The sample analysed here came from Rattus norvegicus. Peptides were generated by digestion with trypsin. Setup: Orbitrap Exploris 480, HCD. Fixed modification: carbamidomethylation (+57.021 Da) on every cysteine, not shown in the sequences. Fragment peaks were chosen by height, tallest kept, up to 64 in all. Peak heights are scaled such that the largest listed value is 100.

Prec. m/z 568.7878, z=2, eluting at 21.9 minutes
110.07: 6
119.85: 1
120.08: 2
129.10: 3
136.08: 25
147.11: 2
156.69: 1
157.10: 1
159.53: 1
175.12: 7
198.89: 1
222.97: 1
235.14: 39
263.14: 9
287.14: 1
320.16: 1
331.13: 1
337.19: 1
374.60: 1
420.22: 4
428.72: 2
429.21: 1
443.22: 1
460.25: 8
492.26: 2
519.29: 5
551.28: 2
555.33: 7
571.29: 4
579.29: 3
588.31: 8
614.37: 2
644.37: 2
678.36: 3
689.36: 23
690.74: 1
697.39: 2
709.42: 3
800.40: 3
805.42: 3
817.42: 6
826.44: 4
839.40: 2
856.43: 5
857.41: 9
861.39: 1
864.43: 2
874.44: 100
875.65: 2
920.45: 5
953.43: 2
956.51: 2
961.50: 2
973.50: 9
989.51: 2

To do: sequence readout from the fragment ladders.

At charge 2+, a precursor m/z of 568.7878 gives a neutral mass of 1135.561 Da.

From the C-terminus, the y series, with water plus one proton (19.018) as its origin:
y1 175.12: +156.10 = R
y? 460.25: +285.13 = possibly E + R, or V + W (order not shown)
y? 588.31: +128.06 = Q
y? 689.36: +101.05 = T
y? 817.42: +128.06 = Q
y? 874.44: +57.02 = G
y? 973.50: +99.06 = V
MH+ minus the last y ion: 163.07 = Y

Start at 1.007 (a proton) and follow the b series from the N-terminus:
b2 263.14: +262.13 = possibly V + Y (order not shown)
b3 320.16: +57.02 = G

The steps fix YVGQTQ[gap 285.13]R, where a mass stands for residues that they leave open.

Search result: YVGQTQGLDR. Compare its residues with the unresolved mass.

285.13: GLD, 285.132 by calculation
Peptide mass: 1135.562 Da (calculated).

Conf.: 99%
Fragment ions: 874.44 is y8+, 235.14 is a2+, 136.08 is imm. Y, 689.36 is y6+, 263.14 is b2+, 857.41 is y8-NH3+, 973.50 is y9+, 460.25 is y4+, 588.31 is y5+, 175.12 is y1+, 817.42 is y7+, 856.43 is y8-H2O+, 571.29 is y5-NH3+, 129.10 is internal VG-CO, 428.72 is y8-H2O++, 157.10 is internal VG, 443.22 is y4-NH3+, 287.14 is internal GQT, 429.21 is y8-NH3++, 320.16 is b3+